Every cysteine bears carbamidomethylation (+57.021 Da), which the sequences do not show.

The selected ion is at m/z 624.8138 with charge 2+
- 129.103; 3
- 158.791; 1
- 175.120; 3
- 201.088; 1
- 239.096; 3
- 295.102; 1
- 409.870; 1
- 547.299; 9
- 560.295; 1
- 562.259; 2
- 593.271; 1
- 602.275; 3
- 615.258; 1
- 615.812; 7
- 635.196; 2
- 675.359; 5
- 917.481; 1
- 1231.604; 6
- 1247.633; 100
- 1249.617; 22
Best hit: EAMNKQPAGFR
How sure: 99%
Runners-up: none found
Modifications: none
Chemical formula: C53H85N17O16S
Precursor error: +4.0 ppm
Explained intensity: 15%
Cleavages seen: 5 of 10
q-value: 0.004
Organism: Homo sapiens
Measured neutral mass: 1247.613 Da
Stretches of unproven order: M3-K5, P7-F10
Peak identities:
* 547.299 = y5
* 615.812 = precursor-18^2+
* 675.359 = y6
* 175.120 = y1
* 201.088 = b2
* 560.295 = y10^2+

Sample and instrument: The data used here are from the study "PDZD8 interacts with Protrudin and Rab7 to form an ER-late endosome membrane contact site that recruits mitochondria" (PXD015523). The sample was sourced from Homo sapiens. Experimental condition: strain: HCT116; material: cells; treatment: DSP crosslinking; extract: immunoprecipitation, on-bead tryptic digest. The enzyme used for digestion was trypsin. Instrument: Q Exactive Plus. Charge deconvolution was applied to those fragments whose charge was readable.